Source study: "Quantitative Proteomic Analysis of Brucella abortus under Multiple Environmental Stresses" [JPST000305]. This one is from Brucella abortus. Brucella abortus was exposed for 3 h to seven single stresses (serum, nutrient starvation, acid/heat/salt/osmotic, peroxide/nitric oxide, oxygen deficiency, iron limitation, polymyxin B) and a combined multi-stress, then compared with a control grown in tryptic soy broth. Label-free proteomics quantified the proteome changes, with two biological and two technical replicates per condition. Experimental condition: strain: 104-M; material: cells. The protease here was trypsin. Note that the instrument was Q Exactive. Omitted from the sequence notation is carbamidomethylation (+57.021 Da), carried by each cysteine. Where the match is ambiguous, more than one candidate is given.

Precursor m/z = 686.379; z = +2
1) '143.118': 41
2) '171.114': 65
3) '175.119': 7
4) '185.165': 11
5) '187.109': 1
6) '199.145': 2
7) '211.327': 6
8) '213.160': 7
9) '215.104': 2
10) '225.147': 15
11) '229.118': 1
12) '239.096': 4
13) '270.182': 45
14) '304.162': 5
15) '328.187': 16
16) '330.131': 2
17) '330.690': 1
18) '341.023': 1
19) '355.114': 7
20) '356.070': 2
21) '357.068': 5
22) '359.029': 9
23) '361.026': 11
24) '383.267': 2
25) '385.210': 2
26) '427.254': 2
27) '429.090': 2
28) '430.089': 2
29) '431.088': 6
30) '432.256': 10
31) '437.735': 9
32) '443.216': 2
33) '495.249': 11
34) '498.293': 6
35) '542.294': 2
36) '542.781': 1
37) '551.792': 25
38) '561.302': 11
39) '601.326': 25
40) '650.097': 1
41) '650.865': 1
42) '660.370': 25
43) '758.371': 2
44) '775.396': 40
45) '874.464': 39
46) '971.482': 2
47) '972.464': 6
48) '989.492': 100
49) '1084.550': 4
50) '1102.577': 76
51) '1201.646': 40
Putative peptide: AVVLDVDVEKER
Match confidence: 0.99
Chemical formula: C59H102N16O21
Theoretical neutral mass: 1370.7405 Da
Protein match: 30S ribosomal protein S1 (rpsA, Q57FY6)
Location: 423-434
Precursor neutral mass: 1370.743 Da
Peaks accounted for: 989.49 is y8, 1102.58 is y9, 171.11 is b2, 270.18 is b3, 143.12 is a2, 1201.65 is y10, 775.40 is y6, 874.46 is y7, 660.37 is y5, 551.79 is y9++, 601.33 is y10++, 328.19 is internal VLD, 185.17 is internal VL-CO, 561.30 is y4, 495.25 is y8++, 432.26 is y3, 437.74 is y7++, 175.12 is y1, 213.16 is internal VL, 498.29 is b5, 972.46 is y8-NH3, 304.16 is y2, 383.27 is b4, 443.22 is internal LDVD, 427.25 is internal VVLD, 199.15 is internal VV, 758.37 is y6-NH3, 330.13 is internal DVD, 971.48 is y8-H2O, 215.10 is internal DV, 187.11 is internal DV-CO, 650.87 is y11++, 229.12 is internal LD, 542.78 is y9-H2O++